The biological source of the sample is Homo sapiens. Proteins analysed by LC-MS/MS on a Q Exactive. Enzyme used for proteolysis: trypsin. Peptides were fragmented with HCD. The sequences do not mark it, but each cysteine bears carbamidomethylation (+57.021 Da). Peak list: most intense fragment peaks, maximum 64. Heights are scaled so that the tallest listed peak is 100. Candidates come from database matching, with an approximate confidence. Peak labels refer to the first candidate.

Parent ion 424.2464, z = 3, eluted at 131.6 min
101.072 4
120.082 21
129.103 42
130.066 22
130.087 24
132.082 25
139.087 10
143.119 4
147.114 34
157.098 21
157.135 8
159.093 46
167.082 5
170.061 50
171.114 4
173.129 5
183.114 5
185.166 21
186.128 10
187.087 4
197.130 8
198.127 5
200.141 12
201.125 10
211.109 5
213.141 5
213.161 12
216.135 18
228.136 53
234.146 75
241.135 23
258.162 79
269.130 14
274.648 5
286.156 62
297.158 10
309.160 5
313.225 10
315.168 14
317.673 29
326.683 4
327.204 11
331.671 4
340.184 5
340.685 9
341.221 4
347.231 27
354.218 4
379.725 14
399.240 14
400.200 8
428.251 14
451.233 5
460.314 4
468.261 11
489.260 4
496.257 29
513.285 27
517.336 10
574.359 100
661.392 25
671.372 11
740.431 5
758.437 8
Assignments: [(147.114, "y1"), (234.146, "y2"), (347.231, "y3"), (460.314, "y4"), (517.336, "y5"), (574.359, "y6"), (661.392, "y7"), (758.437, "y8"), (379.725, "y8^2"), (286.156, "b2"), (399.240, "b3"), (513.285, "b4"), (129.103, "y1-18"), (130.087, "y1-17"), (216.135, "y2-18"), (740.431, "y8-18"), (496.257, "b4-17"), (258.162, "a2"), (143.119, "int GL-28"), (171.114, "int GL"), (173.129, "int IS-28"), (183.114, "int IS-18"), (185.166, "int VI-28"), (200.141, "int IN-28"), (201.125, "int IS"), (213.161, "int VI"), (228.136, "int IN"), (315.168, "int SGGL"), (327.204, "int VIN"), (341.221, "int GGLI"), (159.093, "W immonium")]
Putative peptide: WVINPSGGLISK
ID confidence: high
Modifications: none; Formula: C59H95N15O16; Monoisotopic mass: 1269.7081 Da; Taxon: Homo sapiens